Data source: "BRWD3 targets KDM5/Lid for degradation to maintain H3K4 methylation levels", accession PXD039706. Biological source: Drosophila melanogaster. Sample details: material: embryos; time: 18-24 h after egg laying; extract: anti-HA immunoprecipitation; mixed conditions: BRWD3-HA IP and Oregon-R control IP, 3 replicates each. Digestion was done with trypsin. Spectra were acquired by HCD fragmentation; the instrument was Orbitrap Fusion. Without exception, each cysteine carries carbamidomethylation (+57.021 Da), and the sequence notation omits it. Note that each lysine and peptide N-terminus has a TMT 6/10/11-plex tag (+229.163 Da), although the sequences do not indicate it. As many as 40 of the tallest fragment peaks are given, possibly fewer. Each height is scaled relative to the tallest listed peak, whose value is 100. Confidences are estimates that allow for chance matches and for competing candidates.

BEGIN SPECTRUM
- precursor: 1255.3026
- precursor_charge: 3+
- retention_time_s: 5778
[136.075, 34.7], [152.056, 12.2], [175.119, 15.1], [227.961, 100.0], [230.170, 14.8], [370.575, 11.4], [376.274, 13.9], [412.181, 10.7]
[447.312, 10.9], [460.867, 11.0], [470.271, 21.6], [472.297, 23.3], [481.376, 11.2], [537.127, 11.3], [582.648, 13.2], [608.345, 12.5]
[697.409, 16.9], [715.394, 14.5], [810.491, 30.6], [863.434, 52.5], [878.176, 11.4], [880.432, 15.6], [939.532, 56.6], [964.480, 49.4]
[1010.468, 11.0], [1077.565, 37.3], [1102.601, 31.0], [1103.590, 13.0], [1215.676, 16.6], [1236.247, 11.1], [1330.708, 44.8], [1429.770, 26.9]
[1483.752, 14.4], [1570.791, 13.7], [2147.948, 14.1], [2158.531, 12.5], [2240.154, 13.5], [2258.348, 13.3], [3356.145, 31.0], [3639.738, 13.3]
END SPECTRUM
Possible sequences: {"IEPQLEYIDVIEASYSNSGSYVITPSNYINR": "90%"}
PTMs: only the fixed ones
Molecular formula: C166[13C]4H260N39[15N]O56
Matched intensity: 54%
Cleavages seen: 14 of 30
Source protein: Protein mesh (mesh, Q0KHY3)
Organism: Drosophila melanogaster
Observed mass: 3762.886 Da
Order not shown by the fragments: I1-E2, P3-Q4, I11-N17, G19-V22, P25-N30
Ions assigned: [(175.119, "y1"), (863.434, "y7"), (964.480, "y8"), (1077.565, "y9"), (1483.752, "y13"), (1570.791, "y14"), (472.297, "b2"), (697.409, "b4"), (810.491, "b5"), (939.532, "b6"), (1102.601, "b7"), (1215.676, "b8"), (1330.708, "b9"), (1429.770, "b10"), (136.075, "imm. Y"), (230.170, "tag ion")]